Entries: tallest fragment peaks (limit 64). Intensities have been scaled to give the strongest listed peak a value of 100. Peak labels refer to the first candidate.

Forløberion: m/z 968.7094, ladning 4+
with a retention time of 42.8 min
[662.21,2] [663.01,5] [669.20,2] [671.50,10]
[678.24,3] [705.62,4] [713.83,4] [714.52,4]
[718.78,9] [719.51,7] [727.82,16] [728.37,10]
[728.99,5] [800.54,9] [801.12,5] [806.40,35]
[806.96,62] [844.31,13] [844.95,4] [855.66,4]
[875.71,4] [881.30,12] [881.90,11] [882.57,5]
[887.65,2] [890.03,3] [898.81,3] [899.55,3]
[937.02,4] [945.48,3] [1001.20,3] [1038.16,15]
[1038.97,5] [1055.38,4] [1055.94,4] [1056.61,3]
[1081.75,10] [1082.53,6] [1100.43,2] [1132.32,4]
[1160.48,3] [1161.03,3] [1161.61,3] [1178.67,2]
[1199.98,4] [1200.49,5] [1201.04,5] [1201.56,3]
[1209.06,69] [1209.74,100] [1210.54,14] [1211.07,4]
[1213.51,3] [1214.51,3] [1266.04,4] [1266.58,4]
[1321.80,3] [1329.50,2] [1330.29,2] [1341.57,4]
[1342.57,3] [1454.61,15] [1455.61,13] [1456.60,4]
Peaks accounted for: y11+ (1213.51), y12+ +Q (1341.57), y12++ (671.50), y13+ +I (1454.61), y13++ (727.82), b14++ (800.54), b15++ +Y (881.90), b20++ (1160.48), b21++ +P (1209.06), y11+ 13C (1214.51), y12+ 13C (1342.57), y13+ 13C (1455.61)
Putative peptide: EENVATFRGSEYLCYDLSQNPIQSSSDEITLSFK selected as M+1
ID confidence: tentative, 40%
Other possibilities: EENVATFRGSEYLCYDLSQN[Deamidated]PIQSSSDEITLSFK - doubtful, 10%; none of these - tentative, 50%
Neutral mass: 3870.808 Da (M+1 peak)

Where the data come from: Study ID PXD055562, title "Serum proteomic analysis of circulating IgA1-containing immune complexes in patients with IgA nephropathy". The biological source of the sample is Homo sapiens. Recorded for this sample: material: blood serum; extract: polymeric IgA1 fraction. Cleaved with trypsin. Mass spectrometer used: LTQ Orbitrap Velos. Fragments were measured at unit resolution, so match them within 0.5 m/z.